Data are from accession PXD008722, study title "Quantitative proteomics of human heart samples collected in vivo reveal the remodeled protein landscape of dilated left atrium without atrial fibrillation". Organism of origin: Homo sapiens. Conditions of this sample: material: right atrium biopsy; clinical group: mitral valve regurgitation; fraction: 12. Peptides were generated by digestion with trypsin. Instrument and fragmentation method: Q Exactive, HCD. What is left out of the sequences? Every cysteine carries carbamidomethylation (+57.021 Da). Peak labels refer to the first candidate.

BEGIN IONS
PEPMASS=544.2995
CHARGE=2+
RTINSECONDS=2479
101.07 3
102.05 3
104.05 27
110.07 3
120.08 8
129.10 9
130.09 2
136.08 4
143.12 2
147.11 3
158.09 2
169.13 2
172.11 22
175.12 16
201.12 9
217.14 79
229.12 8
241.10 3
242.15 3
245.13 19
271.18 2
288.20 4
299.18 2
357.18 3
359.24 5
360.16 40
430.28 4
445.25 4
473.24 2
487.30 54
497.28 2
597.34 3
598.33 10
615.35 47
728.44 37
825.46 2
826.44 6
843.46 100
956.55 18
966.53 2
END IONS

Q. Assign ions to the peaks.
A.
175.12: y1
288.20: y2
359.24: y3
430.28: y4
487.30: y5
615.35: y6
728.44: y7
843.46: y8
956.55: y9
245.13: b2
360.16: b3
473.24: b4
158.09: y1-NH3
271.18: y2-NH3
598.33: y6-NH3
825.46: y8-H2O
826.44: y8-NH3
217.14: a2
445.25: a4
201.12: internal LD-CO
229.12: internal LD
242.15: internal LQ
357.18: internal DLQ
101.07: immonium Q
104.05: immonium M

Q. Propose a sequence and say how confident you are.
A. MLDLQGAALR, probability 99%

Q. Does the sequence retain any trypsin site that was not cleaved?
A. None.

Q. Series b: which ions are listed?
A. b2, b3 and b4.

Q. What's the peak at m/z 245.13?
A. The annotation at m/z 245.13 is b2, which stands for the first 2 residues (ML), charge 1+.